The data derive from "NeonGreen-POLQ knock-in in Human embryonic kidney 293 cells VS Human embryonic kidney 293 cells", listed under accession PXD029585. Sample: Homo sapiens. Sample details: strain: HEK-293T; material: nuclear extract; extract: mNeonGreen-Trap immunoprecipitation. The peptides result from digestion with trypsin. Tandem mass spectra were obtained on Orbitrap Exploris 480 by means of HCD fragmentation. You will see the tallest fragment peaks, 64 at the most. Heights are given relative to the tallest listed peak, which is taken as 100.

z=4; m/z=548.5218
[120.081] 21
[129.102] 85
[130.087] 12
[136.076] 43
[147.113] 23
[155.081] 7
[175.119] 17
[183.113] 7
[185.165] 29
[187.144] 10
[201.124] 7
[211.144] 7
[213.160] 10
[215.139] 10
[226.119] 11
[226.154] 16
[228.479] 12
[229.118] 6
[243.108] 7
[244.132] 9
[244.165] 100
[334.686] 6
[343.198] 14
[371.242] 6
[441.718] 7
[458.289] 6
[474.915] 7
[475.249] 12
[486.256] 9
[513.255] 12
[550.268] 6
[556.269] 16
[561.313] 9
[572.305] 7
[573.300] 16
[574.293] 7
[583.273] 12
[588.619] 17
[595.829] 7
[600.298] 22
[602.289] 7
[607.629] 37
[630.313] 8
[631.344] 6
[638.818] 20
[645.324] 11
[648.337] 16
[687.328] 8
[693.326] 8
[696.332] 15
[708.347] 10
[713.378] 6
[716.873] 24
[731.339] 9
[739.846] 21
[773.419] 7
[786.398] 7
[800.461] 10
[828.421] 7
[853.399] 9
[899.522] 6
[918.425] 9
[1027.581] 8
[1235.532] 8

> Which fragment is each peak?
y_1-18 (129.102) | y_1-17 (130.087) | y_1 (147.113) | a_2 (201.124) | y_2-18 (226.154) | b_2 (229.118) | y_2 (244.165) | y_4 (458.289) | b_4 (486.256) | y_5 (561.313) | a_5 (572.305) | y_11^2 (574.293) | b_5-17 (583.273) | b_5 (600.298) | y_12-17^2 (630.313) | y_12^2 (638.818) | y_6 (648.337) | y_13-18^2 (687.328) | y_19^3 (693.326) | y_13^2 (696.332) | b_13^2 (708.347) | b_6 (713.378) | y_14-17^2 (731.339) | y_14^2 (739.846) | y_16^2 (853.399)

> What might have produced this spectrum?
* LDKENLSDERASGQSCTLPK	very strong, 99%

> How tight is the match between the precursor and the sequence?
Theoretical m/z = 548.5219, thus error = -0.3 ppm.

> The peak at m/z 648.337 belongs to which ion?
m/z 648.337 is identified as y_6, representing the last 6 residues (SCTLPK), charge 1+.

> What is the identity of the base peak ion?
Ion: y_2. m/z: 244.165. Corresponds to the last 2 residues (PK), charge 1+.